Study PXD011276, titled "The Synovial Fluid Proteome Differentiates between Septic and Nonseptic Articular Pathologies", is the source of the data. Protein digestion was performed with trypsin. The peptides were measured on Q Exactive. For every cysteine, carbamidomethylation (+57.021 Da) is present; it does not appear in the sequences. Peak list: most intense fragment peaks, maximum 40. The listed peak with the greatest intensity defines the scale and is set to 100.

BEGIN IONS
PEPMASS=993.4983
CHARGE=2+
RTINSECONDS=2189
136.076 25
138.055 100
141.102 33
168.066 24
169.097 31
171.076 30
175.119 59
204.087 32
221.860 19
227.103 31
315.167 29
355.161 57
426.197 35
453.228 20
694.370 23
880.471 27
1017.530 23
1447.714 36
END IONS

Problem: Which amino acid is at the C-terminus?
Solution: Arginine, i.e. R.

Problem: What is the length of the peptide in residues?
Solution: Residues: 17.

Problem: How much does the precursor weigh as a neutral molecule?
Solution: 1984.982 Da, the result of (m/z minus 1.00728) times 2.

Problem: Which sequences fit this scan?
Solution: APEQINTQSHSVQIMFR - 99%

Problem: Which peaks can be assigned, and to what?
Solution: {"141.10": "a2", "169.10": "b2", "175.12": "y1", "227.10": "internal-PE", "315.17": "internal-SVQ", "355.16": "internal-PEQ", "426.20": "b4", "453.23": "y3", "694.37": "y5", "880.47": "y7", "1017.53": "y8", "1447.71": "y12"}